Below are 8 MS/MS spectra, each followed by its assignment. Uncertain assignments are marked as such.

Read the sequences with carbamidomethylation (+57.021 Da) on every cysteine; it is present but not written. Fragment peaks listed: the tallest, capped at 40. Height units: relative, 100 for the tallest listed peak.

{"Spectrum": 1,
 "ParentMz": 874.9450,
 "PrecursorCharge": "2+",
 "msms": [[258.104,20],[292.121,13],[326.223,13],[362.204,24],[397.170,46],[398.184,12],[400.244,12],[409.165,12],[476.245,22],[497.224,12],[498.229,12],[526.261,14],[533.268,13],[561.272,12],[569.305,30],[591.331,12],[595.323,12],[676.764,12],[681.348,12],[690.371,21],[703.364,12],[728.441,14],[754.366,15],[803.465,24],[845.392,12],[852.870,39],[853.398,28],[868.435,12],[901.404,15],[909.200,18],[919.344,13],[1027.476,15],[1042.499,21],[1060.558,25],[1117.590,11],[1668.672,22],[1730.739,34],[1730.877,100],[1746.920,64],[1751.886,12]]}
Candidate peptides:
1. QLN(+0.98)GFQQEITLNTNK, 85%
Modified residues: deamidation on N3
Ion assignments: y3 362.204 | b4-NH3 397.170 | y4 476.245 | a5 533.268 | b5 561.272 | y6 690.371 | y13²⁺ 754.366 | y7 803.465 | b9-NH3 1042.499 | y9 1060.558

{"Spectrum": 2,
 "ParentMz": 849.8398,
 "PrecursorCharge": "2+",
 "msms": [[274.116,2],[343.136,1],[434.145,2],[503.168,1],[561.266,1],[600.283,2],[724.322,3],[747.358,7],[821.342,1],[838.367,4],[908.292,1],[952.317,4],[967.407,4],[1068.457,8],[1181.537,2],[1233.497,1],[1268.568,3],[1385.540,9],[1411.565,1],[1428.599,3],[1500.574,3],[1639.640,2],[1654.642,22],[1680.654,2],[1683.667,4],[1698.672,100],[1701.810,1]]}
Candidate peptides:
1. TPDCGHFDFPACPR + a sodium ion in place of a proton (+21.982 Da) (site open), 40%
Ion assignments: y5 600.283 | y6 747.358 | b8 952.317 | y11 1385.540 | y12 1500.574 | prec 1698.672

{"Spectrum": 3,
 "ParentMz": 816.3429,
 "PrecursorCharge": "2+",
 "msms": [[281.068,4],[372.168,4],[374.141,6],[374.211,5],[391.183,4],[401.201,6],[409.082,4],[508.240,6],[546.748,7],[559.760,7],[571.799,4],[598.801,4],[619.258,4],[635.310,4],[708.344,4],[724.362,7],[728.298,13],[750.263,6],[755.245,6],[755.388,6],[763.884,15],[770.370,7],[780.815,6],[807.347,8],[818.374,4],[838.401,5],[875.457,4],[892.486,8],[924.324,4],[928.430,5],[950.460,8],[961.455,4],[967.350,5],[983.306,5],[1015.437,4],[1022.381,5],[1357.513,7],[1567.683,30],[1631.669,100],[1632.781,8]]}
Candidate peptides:
1. M(+15.99)LLEYTDSSYDEK plus a sodium ion in place of a proton (+21.982 Da), site not determined, 40%
Ion assignments: b3 374.211 | y3 391.183 | y6 728.298 | prec-H2O²⁺ 807.347 | prec 1631.669

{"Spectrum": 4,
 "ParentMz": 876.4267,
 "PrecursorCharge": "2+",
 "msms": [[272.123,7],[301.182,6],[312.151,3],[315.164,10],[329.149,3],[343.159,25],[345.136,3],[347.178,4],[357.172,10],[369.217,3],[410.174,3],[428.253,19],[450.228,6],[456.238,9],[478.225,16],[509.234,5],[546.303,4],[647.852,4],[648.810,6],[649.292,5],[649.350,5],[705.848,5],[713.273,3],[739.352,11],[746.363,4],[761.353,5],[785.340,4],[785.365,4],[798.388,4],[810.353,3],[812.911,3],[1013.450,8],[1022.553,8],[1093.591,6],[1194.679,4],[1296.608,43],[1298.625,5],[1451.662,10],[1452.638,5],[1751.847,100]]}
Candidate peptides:
1. VGDAIPSVEVFEGEPGK, carrying a sodium ion in place of a proton (+21.982 Da) at an undetermined site, 90%
Ion assignments: b3 272.123 | y3 301.182 | a4 315.164 | b4 343.159 | b5 456.238 | y5 509.234 | y12²⁺ 648.810 | y7 785.340 | y15²⁺ 798.388 | y9 1013.450 | y12 1296.608 | b14 1451.662 | prec 1751.847

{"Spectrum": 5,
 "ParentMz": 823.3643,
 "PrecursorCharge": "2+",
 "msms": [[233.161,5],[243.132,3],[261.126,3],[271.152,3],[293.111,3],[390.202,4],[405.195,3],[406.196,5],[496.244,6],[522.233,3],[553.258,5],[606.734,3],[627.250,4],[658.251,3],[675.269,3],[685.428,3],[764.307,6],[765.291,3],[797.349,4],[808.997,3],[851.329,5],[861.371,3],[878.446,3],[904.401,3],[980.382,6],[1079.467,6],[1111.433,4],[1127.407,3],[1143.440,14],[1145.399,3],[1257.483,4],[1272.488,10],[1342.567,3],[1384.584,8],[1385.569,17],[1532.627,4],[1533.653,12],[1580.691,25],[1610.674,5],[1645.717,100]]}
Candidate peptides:
1. LFLEYTDSSYEEK plus a sodium ion in place of a proton (+21.982 Da), site not determined, 90%
Ion assignments: a2 233.161 | int(FLE) 390.202 | y3 405.195 | int(LEY) 406.196 | b7 904.401 | y8 980.382 | y9 1143.440 | y10 1272.488 | y11 1385.569 | y12 1532.627 | prec 1645.717

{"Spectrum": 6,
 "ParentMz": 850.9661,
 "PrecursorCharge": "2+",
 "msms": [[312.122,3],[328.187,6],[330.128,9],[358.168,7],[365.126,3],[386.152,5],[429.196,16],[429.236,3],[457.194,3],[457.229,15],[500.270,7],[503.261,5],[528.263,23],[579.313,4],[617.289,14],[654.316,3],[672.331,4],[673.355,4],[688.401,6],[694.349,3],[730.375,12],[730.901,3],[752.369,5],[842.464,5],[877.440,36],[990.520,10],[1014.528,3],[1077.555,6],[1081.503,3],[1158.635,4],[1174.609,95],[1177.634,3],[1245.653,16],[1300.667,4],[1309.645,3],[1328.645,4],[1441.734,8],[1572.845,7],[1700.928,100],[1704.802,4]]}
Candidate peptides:
1. KNN(+0.98)GKEDLIWEILK, 55%
2. KN(+0.98)NGKEDLIWEILK, 10%
The doubt is over which residue is modified.
Ion assignments (best match): b3 358.168 | b6-H2O 654.316 | b6 672.331 | y5 688.401 | y9 1158.635 | b11 1328.645 | b12 1441.734 | y13 1572.845 | prec 1700.928

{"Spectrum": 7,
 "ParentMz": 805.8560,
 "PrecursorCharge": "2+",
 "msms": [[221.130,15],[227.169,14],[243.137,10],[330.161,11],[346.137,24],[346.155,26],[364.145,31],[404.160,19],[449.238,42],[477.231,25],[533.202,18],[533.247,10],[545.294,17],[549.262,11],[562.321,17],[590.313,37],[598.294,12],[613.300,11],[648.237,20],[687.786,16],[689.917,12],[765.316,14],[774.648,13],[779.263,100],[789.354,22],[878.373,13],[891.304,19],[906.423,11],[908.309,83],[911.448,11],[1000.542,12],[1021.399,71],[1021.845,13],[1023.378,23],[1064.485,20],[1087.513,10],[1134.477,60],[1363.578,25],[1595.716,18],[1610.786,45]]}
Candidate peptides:
1. FTDLLLEMDEN(-17.03)CK, 75%
Ion assignments: a2 221.130 | b3-H2O 346.137 | b3 364.145 | y3 404.160 | a4 449.238 | b4 477.231 | y4 533.202 | a5 562.321 | b5 590.313 | y5 648.237 | y6 779.263 | y7 908.309 | y8 1021.399 | y9 1134.477

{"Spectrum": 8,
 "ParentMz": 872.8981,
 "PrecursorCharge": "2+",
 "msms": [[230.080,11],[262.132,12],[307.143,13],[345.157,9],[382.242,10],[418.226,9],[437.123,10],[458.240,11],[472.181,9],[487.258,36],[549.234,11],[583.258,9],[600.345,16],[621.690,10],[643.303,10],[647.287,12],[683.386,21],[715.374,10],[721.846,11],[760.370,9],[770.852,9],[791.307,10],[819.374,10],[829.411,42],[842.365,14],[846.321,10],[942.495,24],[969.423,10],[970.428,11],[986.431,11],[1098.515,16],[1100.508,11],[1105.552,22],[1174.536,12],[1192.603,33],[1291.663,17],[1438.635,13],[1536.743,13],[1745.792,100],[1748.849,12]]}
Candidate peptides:
1. TSDETLLEDAIEVCK, carrying a sodium ion in place of a proton (+21.982 Da) at an undetermined site, 40%
Ion assignments: y2 307.143 | b6 647.287 | b7 760.370 | b9-H2O 986.431 | y9 1098.515

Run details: Taxon: Mus musculus. Proteolysis was carried out with trypsin. Data were collected on timsTOF Pro. Where isotope peaks gave a fragment's charge, it was converted to its singly charged m/z.